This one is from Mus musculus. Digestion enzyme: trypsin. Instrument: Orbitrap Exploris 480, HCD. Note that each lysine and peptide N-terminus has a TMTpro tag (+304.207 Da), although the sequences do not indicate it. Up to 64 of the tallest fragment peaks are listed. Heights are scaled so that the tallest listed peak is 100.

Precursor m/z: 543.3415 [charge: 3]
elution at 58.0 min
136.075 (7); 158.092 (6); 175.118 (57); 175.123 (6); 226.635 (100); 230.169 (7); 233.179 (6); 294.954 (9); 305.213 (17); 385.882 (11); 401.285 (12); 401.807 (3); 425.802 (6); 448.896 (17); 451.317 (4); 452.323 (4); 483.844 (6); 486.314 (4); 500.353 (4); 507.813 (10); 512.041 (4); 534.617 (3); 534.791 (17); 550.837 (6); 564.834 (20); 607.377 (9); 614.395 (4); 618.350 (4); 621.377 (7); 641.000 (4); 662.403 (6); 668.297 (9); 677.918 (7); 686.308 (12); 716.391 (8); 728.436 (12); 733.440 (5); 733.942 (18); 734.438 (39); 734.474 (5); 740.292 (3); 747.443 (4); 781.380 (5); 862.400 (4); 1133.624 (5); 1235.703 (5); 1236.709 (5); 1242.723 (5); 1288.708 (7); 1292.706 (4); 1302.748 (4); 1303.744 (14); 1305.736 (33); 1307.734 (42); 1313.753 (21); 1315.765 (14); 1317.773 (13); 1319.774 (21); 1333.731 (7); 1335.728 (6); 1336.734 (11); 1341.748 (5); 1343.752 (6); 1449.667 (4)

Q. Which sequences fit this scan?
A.
1. YKNNILVR, 0.99

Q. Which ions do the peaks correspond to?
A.
136.075 → immonium Y
158.092 → y1-NH3
175.118 → y1
305.213 → whole tag
500.353 → y4
507.813 → b3 2+
564.834 → b4 2+
614.395 → y5
621.377 → b5 2+
677.918 → b6 2+
728.436 → y6

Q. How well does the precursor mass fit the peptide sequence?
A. By calculation the m/z is 543.3428, which means an error of -2.4 ppm.

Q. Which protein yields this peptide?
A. Junctophilin-1 (Jph1, Q9ET80), residues 331 to 338.

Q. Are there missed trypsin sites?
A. 1 missed, following K2.